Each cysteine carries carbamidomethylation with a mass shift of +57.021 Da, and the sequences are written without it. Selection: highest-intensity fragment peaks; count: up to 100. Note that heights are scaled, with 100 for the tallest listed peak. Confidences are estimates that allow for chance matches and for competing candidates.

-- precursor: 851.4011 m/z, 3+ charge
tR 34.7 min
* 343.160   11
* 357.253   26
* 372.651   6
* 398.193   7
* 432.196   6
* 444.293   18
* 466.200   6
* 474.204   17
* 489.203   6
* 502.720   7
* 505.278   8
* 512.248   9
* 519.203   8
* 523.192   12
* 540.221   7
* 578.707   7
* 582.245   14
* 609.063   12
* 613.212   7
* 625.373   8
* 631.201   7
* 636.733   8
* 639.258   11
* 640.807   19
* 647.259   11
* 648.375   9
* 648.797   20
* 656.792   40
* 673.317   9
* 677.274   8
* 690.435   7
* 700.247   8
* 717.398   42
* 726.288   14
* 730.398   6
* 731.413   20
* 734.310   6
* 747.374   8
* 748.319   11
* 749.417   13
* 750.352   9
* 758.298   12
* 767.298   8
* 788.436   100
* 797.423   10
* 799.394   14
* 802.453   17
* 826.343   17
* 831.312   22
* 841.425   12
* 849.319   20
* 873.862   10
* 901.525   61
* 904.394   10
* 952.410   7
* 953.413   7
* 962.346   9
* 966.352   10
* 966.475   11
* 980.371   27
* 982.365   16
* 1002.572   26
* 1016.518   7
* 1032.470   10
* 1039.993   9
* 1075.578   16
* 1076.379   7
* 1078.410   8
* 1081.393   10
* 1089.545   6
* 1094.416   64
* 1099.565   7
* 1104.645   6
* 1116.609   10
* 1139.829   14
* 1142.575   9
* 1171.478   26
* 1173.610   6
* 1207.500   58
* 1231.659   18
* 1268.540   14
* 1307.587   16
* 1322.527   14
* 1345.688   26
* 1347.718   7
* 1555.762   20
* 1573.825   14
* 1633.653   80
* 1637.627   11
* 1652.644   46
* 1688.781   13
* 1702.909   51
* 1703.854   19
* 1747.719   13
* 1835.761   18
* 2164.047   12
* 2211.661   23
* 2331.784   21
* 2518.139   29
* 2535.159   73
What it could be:
1. E[Methyl]GICGSCAMNIDGGNTLACLSPIK - 85%
Modified residues: methylation on E1
Chemical formula: C103H174N30O37S4
Share of listed intensity explained: 39%
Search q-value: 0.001
Observed mass: 2551.181 Da
Labelled peaks:
m/z 357.253: y3
m/z 717.398: y6
m/z 788.436: y7
m/z 901.525: y8
m/z 1002.572: y9
m/z 1116.609: y10
m/z 1345.688: y13
m/z 1703.854: y16
m/z 1039.993: y20²⁺
m/z 474.204: b4
m/z 849.319: b8
m/z 980.371: b9
m/z 1094.416: b10
m/z 1207.500: b11
m/z 1322.527: b12
m/z 1835.761: b18
m/z 831.312: b8-H2O
m/z 962.346: b9-H2O
m/z 1633.653: b16-H2O
m/z 1747.719: b17-NH3
m/z 432.196: internal-ACLS

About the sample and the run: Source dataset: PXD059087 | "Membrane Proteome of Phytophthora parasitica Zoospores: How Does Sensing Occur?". Taxonomy: Phytophthora nicotianae. Experimental condition: material: zoospore flagella membrane fraction; time: zoospore stage; medium: V8 liquid medium, then 2% water agar for 7 days, zoospores released in water; extract: membrane-enriched (Mem-PER), SDS-PAGE gel band in-gel tryptic digest. The digest was prepared with trypsin. The experiment used timsTOF Pro as its mass spectrometer.